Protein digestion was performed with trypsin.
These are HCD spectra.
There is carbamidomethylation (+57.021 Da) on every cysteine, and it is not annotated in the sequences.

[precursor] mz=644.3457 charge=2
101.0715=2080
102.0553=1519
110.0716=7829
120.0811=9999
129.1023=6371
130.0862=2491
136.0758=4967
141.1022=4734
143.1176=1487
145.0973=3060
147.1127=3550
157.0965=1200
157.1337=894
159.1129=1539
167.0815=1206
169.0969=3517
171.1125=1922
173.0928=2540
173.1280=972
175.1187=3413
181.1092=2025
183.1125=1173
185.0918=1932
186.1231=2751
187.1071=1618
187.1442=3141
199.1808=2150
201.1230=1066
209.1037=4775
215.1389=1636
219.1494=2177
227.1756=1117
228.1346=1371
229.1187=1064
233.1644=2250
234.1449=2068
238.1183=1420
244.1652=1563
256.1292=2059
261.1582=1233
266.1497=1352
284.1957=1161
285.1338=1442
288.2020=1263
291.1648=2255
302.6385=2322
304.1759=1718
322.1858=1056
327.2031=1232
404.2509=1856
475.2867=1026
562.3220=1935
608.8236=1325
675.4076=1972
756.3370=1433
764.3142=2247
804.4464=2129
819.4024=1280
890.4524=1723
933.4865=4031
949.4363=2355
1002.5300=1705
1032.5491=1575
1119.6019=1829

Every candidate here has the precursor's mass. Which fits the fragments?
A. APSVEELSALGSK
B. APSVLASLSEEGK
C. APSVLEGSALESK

(A)
Matches (b and y ions) = 13 for A, 7 for B and 8 for C.

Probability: 0.99
Identified fragments:
* 147.1127 = y1+
* 234.1449 = y2+
* 291.1648 = y3+
* 404.2509 = y4+
* 475.2867 = y5+
* 562.3220 = y6+
* 675.4076 = y7+
* 804.4464 = y8+
* 933.4865 = y9+
* 1032.5491 = y10+
* 608.8236 = y12++
* 169.0969 = b2+
* 256.1292 = b3+
* 129.1023 = y1-H2O+
* 130.0862 = y1-NH3+
* 238.1183 = b3-H2O+
* 141.1022 = a2+
* 228.1346 = a3+
* 102.0553 = immonium E